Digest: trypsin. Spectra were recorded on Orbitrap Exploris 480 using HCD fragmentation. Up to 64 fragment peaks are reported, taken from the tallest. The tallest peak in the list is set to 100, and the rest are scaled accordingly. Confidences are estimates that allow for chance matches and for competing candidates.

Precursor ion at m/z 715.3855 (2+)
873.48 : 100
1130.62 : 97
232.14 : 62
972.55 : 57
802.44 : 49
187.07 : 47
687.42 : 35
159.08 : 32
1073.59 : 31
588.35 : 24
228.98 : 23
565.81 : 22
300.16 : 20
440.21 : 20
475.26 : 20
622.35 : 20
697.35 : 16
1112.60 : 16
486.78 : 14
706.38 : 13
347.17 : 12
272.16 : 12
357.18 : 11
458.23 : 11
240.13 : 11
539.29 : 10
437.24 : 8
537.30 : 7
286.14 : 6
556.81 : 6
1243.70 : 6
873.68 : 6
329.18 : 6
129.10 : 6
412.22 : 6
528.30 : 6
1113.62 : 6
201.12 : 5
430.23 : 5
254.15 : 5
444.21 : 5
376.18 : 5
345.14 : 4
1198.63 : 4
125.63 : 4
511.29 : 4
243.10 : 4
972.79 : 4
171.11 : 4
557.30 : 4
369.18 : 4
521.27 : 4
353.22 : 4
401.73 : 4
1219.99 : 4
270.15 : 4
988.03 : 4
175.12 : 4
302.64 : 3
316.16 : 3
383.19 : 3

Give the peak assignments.
159.08 (a2); 171.11 (int. LG); 175.12 (y1); 187.07 (b2); 201.12 (int. TV); 232.14 (y2); 272.16 (a3); 286.14 (int. VAD); 300.16 (b3); 329.18 (a4); 347.17 (y3); 357.18 (b4); 401.73 (y7++); 430.23 (a5); 437.24 (y8++); 440.21 (b5-H2O); 458.23 (b5); 475.26 (y4); 486.78 (y9++); 528.30 (y10-H2O++); 537.30 (y10++); 539.29 (b6-H2O); 556.81 (y11-H2O++); 557.30 (b6); 565.81 (y11++); 588.35 (y5); 622.35 (y12++); 687.42 (y6); 706.38 (parent-H2O++); 802.44 (y7); 873.48 (y8); 972.55 (y9); 1073.59 (y10); 1112.60 (y11-H2O); 1130.62 (y11); 1198.63 (b12); 1243.70 (y12)

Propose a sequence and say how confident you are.
DALGTVADVIKDGR (confidence 0.99)